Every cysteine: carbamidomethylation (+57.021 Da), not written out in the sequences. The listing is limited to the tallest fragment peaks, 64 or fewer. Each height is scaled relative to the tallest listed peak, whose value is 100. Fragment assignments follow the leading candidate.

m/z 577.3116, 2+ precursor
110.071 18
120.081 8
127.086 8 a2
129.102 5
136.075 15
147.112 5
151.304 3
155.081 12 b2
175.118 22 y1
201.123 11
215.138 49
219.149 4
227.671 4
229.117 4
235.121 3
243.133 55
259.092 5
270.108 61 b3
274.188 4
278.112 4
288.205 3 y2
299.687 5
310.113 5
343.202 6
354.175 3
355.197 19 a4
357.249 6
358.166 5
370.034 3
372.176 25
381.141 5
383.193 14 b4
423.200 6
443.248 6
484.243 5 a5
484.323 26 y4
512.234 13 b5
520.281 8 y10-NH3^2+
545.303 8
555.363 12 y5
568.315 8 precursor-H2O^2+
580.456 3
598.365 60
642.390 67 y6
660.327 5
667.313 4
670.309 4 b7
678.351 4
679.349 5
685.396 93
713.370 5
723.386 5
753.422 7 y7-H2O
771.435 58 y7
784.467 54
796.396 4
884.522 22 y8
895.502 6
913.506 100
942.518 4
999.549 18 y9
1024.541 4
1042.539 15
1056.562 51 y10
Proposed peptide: PGDLESAPVLR 0.99
Formula: C50H84N14O17 | Calculated monoisotopic mass: 1152.6139 Da | Precursor error: -4.5 ppm | Share of listed intensity explained: 40% | Backbone bonds with an ion: 9 of 10 | Measured neutral mass: 1152.609 Da

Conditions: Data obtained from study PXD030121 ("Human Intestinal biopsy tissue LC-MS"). The sample under study is from Homo sapiens. Conditions of this sample: material: colon biopsy tissue; clinical group: severe ulcerative colitis; treatment: none (no infliximab history). Cleavage enzyme: trypsin. The spectra come from Orbitrap Exploris 480, and fragmentation was by HCD.